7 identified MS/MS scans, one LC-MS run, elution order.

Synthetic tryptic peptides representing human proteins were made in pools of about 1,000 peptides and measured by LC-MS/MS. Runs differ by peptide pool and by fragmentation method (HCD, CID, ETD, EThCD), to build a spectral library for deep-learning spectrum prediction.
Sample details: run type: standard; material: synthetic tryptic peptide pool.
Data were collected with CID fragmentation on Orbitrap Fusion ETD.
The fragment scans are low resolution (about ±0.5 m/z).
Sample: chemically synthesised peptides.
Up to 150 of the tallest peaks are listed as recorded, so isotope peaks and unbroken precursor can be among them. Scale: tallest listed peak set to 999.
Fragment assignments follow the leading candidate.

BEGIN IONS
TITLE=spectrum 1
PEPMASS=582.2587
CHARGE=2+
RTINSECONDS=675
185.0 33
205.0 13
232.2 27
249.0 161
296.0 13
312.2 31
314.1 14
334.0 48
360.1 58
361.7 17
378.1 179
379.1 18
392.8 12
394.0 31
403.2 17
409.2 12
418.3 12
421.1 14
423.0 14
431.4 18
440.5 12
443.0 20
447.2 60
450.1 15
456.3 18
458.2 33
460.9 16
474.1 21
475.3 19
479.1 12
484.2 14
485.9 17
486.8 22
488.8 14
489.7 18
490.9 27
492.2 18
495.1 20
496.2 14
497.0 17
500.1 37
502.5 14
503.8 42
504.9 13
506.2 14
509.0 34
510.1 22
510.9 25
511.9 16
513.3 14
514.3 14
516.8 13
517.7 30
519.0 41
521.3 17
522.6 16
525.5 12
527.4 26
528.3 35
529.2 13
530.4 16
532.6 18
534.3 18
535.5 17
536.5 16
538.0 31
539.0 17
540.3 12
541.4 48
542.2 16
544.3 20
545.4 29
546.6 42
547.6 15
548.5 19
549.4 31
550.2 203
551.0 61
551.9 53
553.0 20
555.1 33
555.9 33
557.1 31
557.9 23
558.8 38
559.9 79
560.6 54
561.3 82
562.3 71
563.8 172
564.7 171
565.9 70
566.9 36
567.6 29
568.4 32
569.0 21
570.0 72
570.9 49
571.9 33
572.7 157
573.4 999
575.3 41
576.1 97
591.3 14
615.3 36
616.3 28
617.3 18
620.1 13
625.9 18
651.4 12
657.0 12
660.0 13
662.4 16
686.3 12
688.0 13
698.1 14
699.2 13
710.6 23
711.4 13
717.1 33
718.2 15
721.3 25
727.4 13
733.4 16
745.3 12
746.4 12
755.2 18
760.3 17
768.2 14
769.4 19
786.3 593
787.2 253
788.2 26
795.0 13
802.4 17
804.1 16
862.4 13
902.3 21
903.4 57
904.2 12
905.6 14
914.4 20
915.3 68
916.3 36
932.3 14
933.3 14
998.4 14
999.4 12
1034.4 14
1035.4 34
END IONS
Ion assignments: precursor-H2O++ (573.4), y7 (786.3), b3 (378.1), b2 (249.0), y5 (561.3), y2 (232.2), b3 isotope (379.1)
Hits:
  M[Oxidation]TEPQNSQGR (0.99)
PTMs: oxidation on M1
Chemical formula: C44H74N16O19S
Bond coverage: 4 of 9

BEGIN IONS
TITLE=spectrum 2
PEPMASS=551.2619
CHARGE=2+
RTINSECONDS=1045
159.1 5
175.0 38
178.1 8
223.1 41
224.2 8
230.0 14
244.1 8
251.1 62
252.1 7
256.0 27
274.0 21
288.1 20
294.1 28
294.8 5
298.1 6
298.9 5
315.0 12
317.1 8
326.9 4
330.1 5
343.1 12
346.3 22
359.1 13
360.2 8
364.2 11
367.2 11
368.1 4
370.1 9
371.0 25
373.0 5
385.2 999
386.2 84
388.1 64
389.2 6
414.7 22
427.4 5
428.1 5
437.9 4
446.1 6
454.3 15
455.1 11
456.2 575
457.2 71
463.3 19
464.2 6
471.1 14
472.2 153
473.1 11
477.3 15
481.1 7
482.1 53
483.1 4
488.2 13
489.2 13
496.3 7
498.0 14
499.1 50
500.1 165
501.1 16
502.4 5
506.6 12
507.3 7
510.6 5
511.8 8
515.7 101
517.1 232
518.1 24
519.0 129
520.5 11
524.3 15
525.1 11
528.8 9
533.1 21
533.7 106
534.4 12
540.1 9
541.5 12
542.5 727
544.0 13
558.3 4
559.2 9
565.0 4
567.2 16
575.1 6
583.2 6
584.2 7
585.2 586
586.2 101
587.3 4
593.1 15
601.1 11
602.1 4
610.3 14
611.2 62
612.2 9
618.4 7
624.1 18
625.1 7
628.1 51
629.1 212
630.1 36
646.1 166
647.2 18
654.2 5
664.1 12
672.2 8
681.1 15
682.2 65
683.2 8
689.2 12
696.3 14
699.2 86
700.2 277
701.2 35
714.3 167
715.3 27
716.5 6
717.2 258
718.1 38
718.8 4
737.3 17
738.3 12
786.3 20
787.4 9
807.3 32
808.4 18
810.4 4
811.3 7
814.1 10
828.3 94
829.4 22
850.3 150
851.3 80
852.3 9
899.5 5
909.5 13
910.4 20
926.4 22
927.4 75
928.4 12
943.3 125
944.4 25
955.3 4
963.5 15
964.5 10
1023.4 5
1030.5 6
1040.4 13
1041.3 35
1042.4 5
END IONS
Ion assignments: y3 (385.2), precursor-H2O++ (542.5), y5 (585.2), y4 (456.2), b7-NH3 (700.2), b7 (717.2), b5 (517.1), b6-NH3 (629.1), y6 (714.3), b6 (646.1), b5-NH3 (500.1), y8++ (472.2), y8 (943.3), y5 isotope (586.2), y9++ (515.7), y7 (828.3), b7-H2O (699.2), y3 isotope (386.2), b9 (927.4), y4 isotope (457.2), b4 (388.1), b6-H2O (628.1), b5-H2O (499.1), y1 (175.0), b7 isotope (718.1), b6-NH3 isotope (630.1), b7-NH3 isotope (701.2), y6 isotope (715.3), b3-H2O (256.0), y8 isotope (944.4), b4-NH3 (371.0), b5 isotope (518.1), y7++ (414.7), y8-NH3 (926.4), y7 isotope (829.4), b3 (274.0), y2 (288.1), b6 isotope (647.2), b5-NH3 isotope (501.1), b9 isotope (928.4), b4 isotope (389.2)
Hits:
  ASDNEEAPLR (0.99)
PTMs: none
Chemical formula: C44H72N14O19
Bond coverage: 9 of 9

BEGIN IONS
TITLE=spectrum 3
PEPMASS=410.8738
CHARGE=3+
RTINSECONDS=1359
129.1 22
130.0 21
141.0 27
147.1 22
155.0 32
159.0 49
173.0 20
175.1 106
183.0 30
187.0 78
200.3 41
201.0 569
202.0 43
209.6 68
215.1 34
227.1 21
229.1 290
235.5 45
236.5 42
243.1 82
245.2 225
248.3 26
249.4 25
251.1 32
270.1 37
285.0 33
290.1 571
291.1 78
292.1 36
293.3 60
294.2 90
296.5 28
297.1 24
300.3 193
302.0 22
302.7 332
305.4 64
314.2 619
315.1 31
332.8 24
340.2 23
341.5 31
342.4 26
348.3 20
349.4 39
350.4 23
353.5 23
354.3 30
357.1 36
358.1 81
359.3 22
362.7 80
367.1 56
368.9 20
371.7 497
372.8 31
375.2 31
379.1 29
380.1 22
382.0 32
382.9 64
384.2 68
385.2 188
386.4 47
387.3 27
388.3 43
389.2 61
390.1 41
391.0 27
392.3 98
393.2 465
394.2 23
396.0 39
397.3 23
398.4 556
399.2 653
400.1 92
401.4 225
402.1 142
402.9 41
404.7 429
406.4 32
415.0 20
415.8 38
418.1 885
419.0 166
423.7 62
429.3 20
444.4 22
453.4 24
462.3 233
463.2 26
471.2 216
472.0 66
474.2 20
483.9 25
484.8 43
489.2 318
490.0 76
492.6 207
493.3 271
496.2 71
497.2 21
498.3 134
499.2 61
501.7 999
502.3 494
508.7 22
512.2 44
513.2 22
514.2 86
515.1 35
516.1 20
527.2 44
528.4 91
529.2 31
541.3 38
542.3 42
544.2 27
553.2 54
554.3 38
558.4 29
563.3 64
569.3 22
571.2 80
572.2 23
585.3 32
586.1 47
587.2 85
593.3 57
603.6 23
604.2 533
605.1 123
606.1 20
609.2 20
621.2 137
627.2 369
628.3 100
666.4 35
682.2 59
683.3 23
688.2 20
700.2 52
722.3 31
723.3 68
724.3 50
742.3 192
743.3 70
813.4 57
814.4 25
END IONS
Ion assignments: y8++ (501.7), y3 (418.1), b5++ (314.2), y2 (290.1), a2 (201.0), y5 (604.2), b6++ (371.7), b5 (627.2), y5++ (302.7), y4 (489.2), b2 (229.1), b8-H2O++ (462.3), y4++ (245.2), b8++ or y4-H2O (471.2), b6 (742.3), b3 (385.2), y3 isotope (419.0), b4 (498.3), y5 isotope (605.1), y1 (175.1), b5 isotope (628.3), y5-NH3 (587.2), y6-H2O++ (358.1), b6-H2O++ (362.7), y4 isotope (490.0), b6 isotope (743.3), b4 isotope (499.2), b7 (813.4), b7 isotope (814.4)
Hits:
  DLRLEDAQDR (0.99)
PTMs: none
Chemical formula: C49H83N17O20
Bond coverage: 8 of 9

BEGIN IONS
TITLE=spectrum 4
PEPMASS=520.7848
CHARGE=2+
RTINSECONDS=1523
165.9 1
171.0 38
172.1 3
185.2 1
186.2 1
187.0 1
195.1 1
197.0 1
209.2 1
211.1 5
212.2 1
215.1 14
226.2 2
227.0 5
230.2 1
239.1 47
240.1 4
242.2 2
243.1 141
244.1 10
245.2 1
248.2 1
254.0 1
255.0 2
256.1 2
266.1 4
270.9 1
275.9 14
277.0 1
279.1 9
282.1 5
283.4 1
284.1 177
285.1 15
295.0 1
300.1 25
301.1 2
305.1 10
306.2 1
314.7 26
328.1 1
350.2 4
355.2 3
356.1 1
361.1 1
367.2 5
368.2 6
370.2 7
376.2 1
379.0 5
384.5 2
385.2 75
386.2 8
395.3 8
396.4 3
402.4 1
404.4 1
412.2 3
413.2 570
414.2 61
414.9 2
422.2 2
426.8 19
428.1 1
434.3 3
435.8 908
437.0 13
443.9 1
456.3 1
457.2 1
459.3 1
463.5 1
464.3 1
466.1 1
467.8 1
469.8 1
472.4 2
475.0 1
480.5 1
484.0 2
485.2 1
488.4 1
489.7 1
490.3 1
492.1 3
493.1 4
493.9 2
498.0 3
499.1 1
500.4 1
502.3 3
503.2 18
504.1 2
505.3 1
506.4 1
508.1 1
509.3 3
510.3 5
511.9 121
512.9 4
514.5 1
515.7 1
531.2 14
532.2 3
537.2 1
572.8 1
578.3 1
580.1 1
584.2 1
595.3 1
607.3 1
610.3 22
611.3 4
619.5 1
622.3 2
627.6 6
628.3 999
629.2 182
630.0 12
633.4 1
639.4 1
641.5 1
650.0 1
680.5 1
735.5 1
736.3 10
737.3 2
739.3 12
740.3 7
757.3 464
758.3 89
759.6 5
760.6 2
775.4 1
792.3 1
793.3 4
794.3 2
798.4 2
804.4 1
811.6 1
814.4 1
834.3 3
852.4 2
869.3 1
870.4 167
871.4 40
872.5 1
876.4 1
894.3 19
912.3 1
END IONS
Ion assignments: y6 (628.3), y8++ (435.8), b4 (413.2), y7 (757.3), y6 isotope (629.2), b3 (284.1), y8 (870.4), precursor-H2O++ (511.9), y7 isotope (758.3), a4 (385.2), b4 isotope (414.2), y8 isotope (871.4), b2 (171.0), y6++ (314.7), y6-H2O (610.3), y6-H2O isotope (611.3)
Hits:
  GIIEPPEGTK (0.99)
PTMs: none
Chemical formula: C46H77N11O16
Bond coverage: 3 of 9

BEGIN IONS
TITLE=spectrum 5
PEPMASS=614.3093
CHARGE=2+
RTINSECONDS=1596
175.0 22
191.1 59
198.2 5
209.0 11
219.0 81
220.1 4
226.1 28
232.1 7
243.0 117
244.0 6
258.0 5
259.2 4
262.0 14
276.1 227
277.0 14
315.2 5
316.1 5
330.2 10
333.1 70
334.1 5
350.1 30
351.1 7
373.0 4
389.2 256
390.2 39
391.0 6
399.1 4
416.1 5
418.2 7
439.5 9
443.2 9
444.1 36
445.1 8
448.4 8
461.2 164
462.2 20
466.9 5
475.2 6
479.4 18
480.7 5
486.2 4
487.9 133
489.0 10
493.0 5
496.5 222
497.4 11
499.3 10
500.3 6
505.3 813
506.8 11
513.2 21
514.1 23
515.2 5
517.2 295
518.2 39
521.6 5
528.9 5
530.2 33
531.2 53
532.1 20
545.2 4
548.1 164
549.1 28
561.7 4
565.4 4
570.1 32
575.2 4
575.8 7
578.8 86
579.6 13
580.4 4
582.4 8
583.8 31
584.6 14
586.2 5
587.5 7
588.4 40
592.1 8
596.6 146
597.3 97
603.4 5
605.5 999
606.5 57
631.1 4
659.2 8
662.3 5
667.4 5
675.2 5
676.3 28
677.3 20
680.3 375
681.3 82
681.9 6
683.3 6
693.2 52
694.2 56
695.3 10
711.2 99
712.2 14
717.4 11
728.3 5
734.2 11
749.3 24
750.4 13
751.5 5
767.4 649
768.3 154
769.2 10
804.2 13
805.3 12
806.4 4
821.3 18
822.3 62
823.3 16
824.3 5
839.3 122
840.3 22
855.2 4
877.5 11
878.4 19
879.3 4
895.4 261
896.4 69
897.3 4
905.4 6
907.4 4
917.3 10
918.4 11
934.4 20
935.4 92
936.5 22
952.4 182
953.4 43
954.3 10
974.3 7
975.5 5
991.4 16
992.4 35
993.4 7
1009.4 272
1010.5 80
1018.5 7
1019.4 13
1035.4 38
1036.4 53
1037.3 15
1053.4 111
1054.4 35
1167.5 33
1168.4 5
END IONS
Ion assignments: precursor-H2O++ (605.5), y8++ (505.3), y6 (767.4), y5 (680.3), y4 (517.2), y8 (1009.4), y7 (895.4), y3 (389.2), y2 (276.1), b8 (952.4), b5 (548.1), b4 (461.2), y6 isotope (768.3), b7 (839.3), b9 (1053.4), b6 (711.2), b8-NH3 (935.4), y9++ (578.8), y5 isotope (681.3), b2 (219.0), y8 isotope (1010.5), b3 (333.1), y7 isotope (896.4), b7-NH3 (822.3), a2 (191.1), b6-NH3 (694.2), b5-NH3 (531.2), b9-NH3 (1036.4), b6-H2O (693.2), b8 isotope (953.4), y3 isotope (390.2), y4 isotope (518.2), b9-H2O (1035.4), b4-NH3 (444.1), y8-NH3 (992.4), b9 isotope (1054.4), b5-H2O (530.2), b5 isotope (549.1), y6-H2O (749.3), b7 isotope (840.3), b8-NH3 isotope (936.5), y1 (175.0), b5-NH3 isotope (532.1), b4 isotope (462.2), b8-H2O (934.4), b7-NH3 isotope (823.3), b9-NH3 isotope (1037.3), b6 isotope (712.2), y6-H2O isotope (750.4), b6-NH3 isotope (695.3), b4-NH3 isotope (445.1), y8-NH3 isotope (993.4)
Hits:
  AFNQSYQLTR (0.99)
PTMs: none
Chemical formula: C54H82N16O17
Bond coverage: 9 of 9

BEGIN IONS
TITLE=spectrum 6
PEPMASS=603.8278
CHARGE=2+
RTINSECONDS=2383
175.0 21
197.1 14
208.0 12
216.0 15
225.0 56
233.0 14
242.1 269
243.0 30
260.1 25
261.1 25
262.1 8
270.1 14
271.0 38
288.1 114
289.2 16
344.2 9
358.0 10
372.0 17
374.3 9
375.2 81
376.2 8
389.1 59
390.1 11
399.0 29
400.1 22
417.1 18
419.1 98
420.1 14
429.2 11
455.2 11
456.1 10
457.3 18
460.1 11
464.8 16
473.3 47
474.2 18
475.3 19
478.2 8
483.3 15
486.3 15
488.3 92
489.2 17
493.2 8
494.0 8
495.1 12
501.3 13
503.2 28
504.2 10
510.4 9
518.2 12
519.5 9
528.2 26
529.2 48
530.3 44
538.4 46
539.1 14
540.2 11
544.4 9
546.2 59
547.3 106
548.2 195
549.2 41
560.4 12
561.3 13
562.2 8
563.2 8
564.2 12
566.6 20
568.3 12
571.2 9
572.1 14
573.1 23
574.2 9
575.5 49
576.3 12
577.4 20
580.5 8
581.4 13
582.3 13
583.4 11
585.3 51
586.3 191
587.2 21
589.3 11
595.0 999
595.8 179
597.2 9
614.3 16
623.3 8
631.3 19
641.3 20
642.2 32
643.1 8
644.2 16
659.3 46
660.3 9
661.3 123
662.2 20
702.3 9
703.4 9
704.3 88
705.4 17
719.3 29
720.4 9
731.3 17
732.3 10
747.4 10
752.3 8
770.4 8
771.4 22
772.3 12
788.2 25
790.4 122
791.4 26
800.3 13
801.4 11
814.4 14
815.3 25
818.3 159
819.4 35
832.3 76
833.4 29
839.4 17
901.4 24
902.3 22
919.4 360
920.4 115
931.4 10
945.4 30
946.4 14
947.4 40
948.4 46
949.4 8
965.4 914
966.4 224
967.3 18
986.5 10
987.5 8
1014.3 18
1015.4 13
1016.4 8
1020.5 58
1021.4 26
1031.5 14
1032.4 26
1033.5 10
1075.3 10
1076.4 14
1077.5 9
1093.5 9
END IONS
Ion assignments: precursor-H2O++ (595.0), y8 (965.4), b8 (919.4), b2 (242.1), y8 isotope (966.4), y5-NH3 or b5-H2O (586.3), y7 (818.3), b8 isotope (920.4), y2 (288.1), y9++ (547.3), y4 (488.3), y6 (704.3), y3 (375.2), b7 (832.3), b3 (389.1), b2-NH3 (225.0), y5-H2O (585.3), y8-NH3 (948.4), y8-H2O (947.4), y2-NH3 (271.0), y7 isotope (819.4), b6 (719.3), b7 isotope (833.4), b4 (503.2), b9 (1032.4), b7-NH3 (815.3), b8-H2O (901.4), y1 (175.0), y4 isotope (489.2), y6 isotope (705.4), b3 isotope (390.1), b9 isotope (1033.5), b4 isotope (504.2), b6 isotope (720.4), y8-NH3 isotope (949.4), y3 isotope (376.2)
Hits:
  IQFNTDLSLR (0.99)
PTMs: none
Chemical formula: C53H87N15O17
Bond coverage: 8 of 9

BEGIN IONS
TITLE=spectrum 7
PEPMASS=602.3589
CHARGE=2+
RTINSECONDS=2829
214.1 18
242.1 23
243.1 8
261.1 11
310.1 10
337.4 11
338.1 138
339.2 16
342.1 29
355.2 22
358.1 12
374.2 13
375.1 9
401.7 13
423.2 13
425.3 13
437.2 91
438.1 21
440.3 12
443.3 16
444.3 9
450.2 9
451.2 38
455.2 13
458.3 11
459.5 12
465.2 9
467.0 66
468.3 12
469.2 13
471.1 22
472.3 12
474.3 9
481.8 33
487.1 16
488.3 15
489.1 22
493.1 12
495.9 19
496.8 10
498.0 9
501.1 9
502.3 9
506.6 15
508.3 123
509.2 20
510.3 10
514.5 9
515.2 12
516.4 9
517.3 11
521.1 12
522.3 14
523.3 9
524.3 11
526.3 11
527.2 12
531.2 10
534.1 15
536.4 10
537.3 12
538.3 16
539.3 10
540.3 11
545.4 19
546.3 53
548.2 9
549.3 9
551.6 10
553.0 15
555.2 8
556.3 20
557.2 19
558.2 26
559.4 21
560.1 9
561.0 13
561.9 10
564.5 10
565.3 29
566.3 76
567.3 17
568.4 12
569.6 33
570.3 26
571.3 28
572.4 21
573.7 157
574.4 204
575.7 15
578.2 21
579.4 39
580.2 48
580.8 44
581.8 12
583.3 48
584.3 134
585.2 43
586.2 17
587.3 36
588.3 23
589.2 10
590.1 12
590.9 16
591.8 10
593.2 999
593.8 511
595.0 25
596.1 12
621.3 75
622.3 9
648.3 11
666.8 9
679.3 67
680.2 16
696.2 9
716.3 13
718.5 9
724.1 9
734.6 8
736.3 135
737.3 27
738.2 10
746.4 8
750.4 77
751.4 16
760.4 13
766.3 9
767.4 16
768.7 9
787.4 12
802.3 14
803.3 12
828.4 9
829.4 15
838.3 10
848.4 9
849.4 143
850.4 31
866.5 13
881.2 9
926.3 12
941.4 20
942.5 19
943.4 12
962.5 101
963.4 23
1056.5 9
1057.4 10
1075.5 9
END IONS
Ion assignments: precursor-H2O++ (593.2), y7 (849.4), y2 or b3-NH3 (338.1), y6 (736.3), y4 (508.3), y8 (962.5), y3 (437.2), b7-NH3 (750.4), b5-NH3 (566.3), y5 (621.3), b6-NH3 (679.3), b5 (583.3), b4-NH3 (451.2), y8++ (481.8), y7 isotope (850.4), b5-H2O (565.3), y6 isotope (737.3), b2 (242.1), y8 isotope (963.4), b3 (355.2), y3 isotope (438.1), y4 isotope (509.2), b5-NH3 isotope (567.3), b7-NH3 isotope (751.4), b6-NH3 isotope (680.2), y5 isotope (622.3)
Hits:
  QIILDLAVYR (0.99)
PTMs: none
Chemical formula: C56H94N14O15
Bond coverage: 6 of 9